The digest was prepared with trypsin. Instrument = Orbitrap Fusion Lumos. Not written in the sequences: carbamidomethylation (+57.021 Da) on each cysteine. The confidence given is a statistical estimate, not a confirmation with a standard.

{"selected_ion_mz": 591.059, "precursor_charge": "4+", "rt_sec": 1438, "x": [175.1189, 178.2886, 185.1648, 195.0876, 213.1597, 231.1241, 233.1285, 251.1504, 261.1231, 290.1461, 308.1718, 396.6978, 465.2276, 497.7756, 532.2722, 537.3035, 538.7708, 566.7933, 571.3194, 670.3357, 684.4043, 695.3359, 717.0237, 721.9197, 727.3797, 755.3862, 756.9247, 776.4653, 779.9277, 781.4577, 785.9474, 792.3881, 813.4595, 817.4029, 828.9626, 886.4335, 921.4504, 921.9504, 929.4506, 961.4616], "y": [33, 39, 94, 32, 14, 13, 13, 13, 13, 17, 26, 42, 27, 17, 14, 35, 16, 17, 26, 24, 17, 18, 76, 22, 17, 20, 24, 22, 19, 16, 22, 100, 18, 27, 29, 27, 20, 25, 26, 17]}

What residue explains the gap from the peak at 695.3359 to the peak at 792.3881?
For a gap of 97.0522, the match is proline (P), with residue mass 97.0528.

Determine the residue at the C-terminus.
Arginine (R).

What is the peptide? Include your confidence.
VIGHLAHGNLEYKHPYLEDR (confidence 0.99)

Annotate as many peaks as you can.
{"y1": 175.12, "a2": 185.16, "GH internal": 195.09, "b2": 213.16, "PY-CO internal": 233.13, "HL internal": 251.15, "PY internal": 261.12, "y2": 290.15, "IGH internal": 308.17, "y6++": 396.70, "y7++": 465.23, "y4": 532.27, "y5": 695.34, "y18+++": 717.02, "y6": 792.39, "y13++": 817.40, "y15++": 921.45, "y15++ iso1": 921.95, "y7": 929.45}

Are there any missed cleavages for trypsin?
missed=1; after K13.

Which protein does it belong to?
ATP synthase gamma chain (atpG, P0ABA8), residues 52 to 71.

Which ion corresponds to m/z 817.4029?
m/z 817.4029, ion y13++, the last 13 residues (GNLEYKHPYLEDR), charge 2+.

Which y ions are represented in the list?
y1, y2, y4, y5, y6, y7, y13, y15 and y18.